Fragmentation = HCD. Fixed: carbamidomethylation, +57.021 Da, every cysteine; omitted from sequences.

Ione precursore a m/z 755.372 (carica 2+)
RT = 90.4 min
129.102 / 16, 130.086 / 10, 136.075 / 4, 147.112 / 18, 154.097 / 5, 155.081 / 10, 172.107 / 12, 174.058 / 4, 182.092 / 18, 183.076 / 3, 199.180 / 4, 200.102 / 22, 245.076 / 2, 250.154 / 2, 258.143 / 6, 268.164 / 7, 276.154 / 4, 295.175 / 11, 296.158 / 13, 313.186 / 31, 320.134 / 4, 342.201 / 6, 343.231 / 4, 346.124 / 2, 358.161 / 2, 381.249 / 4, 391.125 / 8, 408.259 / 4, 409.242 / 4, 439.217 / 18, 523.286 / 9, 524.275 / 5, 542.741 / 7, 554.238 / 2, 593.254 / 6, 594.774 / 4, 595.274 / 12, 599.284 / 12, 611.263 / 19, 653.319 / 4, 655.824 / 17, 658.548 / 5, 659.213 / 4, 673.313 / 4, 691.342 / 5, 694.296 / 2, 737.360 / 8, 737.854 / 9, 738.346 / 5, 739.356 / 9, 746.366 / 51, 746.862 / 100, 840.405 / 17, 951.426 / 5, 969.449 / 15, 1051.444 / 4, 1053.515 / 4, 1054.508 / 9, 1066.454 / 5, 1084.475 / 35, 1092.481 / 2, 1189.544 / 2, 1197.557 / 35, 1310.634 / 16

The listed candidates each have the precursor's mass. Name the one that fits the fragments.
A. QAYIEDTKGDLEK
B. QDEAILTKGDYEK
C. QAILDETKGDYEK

QAILDETKGDYEK, candidate C.

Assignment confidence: 99%
Assigned peaks:
y1-H2O	129.102
y1-NH3	130.086
imm. Y	136.075
y1	147.112
a2	172.107
b2-H2O	182.092
b2-NH3	183.076
b2	200.102
int DE	245.076
y2-H2O	258.143
y2	276.154
b3-H2O	295.175
b3-NH3	296.158
b3	313.186
int ILD	342.201
int DET	346.124
int LDE	358.161
b4-H2O	408.259
b4-NH3	409.242
y3	439.217
b5-H2O	523.286
y9 2+	542.741
y4	554.238
y5-H2O	593.254
y10 2+	599.284
y5	611.263
y11 2+	655.824
b12-H2O 2+	673.313
y12 2+	691.342
y6	739.356
parent-H2O 2+	746.366
parent-NH3 2+	746.862
y7	840.405
y8	969.449
b10-H2O	1053.515
b10-NH3	1054.508
y9-H2O	1066.454
y9	1084.475
y10	1197.557
y11	1310.634